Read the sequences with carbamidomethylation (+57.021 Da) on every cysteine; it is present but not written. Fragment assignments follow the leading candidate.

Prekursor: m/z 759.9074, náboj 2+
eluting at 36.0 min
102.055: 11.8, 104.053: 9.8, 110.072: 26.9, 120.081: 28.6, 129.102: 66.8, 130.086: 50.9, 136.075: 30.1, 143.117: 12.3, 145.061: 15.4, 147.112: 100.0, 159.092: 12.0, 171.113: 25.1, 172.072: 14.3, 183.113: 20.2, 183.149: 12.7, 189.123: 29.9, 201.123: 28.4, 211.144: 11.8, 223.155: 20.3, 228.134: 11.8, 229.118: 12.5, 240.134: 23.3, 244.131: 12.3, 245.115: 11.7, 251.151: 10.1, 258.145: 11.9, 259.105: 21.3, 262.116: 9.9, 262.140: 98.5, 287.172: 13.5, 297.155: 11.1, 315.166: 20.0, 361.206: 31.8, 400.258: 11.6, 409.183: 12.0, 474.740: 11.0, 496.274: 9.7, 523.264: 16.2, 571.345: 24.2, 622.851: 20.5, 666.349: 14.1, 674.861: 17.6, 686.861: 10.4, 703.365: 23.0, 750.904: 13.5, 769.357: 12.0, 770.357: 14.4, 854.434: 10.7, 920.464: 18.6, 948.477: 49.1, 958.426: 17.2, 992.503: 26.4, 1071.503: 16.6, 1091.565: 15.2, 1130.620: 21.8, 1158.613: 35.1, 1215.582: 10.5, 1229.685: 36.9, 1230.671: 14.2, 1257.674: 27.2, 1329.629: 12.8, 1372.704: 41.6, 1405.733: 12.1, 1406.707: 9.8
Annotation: 147.112 -> y1, 262.140 -> y2, 129.102 -> y1-H2O, 130.086 -> y1-NH3, 948.477 -> b10, 1372.704 -> b14, 1229.685 -> a13, 1158.613 -> b12, 361.206 -> y3, 1257.674 -> b13, 992.503 -> y9, 171.113 -> b2, 571.345 -> y5, 240.134 -> b3-H2O, 703.365 -> y14^2+, 1130.620 -> a12, 315.166 -> b4, 674.861 -> y13^2+, 145.061 -> internal GS, 1091.565 -> y10, 666.349 -> y13-NH3^2+, 750.904 -> precursor-H2O^2+, 287.172 -> a4, 183.149 -> internal PL-CO, 143.117 -> a2, 244.131 -> y2-H2O, 1405.733 -> y14, 258.145 -> b3, 228.134 -> internal VQ, 211.144 -> internal PL, 245.115 -> y2-NH3, 297.155 -> b4-H2O
Shortlist:
#1 IGSGLVQEAAPLVDK plus a sodium ion in place of a proton (+21.982 Da), site not determined [0.90]

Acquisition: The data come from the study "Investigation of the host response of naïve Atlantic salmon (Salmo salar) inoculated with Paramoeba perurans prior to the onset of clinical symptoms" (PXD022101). The sample analysed here came from Salmo salar. Experimental condition: material: blood serum. Protein cleavage by trypsin. The fragmentation method was HCD, and the measurements were made on Q Exactive.